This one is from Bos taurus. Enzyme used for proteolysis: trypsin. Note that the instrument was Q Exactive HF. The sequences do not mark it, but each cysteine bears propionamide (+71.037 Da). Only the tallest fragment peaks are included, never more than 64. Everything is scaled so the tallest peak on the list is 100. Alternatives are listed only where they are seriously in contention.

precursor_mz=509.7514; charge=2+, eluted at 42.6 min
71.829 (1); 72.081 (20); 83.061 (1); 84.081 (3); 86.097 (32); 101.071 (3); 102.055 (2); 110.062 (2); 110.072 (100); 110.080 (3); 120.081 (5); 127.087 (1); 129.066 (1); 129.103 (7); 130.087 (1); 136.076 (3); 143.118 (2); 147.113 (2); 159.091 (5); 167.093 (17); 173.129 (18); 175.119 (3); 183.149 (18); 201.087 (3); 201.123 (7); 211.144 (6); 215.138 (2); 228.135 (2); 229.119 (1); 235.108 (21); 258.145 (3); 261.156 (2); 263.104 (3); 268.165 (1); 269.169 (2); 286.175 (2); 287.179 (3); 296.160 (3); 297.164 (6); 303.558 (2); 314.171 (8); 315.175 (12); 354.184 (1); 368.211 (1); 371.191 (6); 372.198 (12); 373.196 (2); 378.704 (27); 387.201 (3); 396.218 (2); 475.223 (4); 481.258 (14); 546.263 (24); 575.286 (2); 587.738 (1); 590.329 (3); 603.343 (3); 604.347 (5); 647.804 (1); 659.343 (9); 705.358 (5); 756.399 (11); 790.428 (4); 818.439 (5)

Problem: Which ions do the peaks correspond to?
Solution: 175.119 -> y1+; 475.223 -> y4+; 546.263 -> y5+; 659.343 -> y6+; 756.399 -> y7+; 378.704 -> y7++; 263.104 -> b2+; 235.108 -> a2+; 86.097 -> immonium L/I; 102.055 -> immonium E; 120.081 -> immonium F

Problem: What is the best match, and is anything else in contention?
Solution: DFPIANGER (0.99)

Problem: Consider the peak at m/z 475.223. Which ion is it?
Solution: At m/z 475.223: y4+, corresponding to the last 4 residues (NGER), charge 1+.

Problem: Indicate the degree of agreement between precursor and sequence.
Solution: With a calculated m/z of 509.7513, the error comes to +0.3 ppm.

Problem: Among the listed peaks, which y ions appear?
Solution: y1, y4, y5, y6 and y7.

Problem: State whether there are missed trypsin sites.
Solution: None were missed.